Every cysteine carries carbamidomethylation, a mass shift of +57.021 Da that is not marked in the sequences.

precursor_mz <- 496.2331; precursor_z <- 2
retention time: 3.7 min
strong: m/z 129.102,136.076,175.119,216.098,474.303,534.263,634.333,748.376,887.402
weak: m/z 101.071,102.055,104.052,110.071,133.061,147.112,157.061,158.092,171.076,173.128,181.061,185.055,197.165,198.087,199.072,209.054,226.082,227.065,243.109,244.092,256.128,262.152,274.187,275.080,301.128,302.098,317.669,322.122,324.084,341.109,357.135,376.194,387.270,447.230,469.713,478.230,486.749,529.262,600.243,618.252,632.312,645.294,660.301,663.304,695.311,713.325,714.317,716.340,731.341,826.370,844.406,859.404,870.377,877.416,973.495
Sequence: NENCSIVR - 99%
Precursor mass error: -3.7 ppm; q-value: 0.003
Annotated peaks:
| m/z | ion |
|---|---|
| 102.055 | Imm-E |
| 158.092 | y1-NH3+ |
| 175.119 | y1+ |
| 216.098 | a2+ |
| 226.082 | b2-H2O+ |
| 227.065 | b2-NH3+ |
| 244.092 | b2+ |
| 274.187 | y2+ |
| 317.669 | y5++ |
| 341.109 | b3-NH3+ |
| 387.270 | y3+ |
| 474.303 | y4+ |
| 634.333 | y5+ |
| 748.376 | y6+ |
| 859.404 | y7-H2O+ |
| 877.416 | y7+ |

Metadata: The study provides deep proteomes of cell line models used in SARS-CoV-2 research (Calu-3, Caco-2, ACE2-transfected A549, Vero E6) and follows proteome changes upon SARS-CoV-2 infection of Vero E6 cells. It also builds spectral libraries for DIA and PRM assays of viral proteins. Recorded for this sample: material: cells. Digestion was done with trypsin. The instrument used was Orbitrap Fusion Lumos.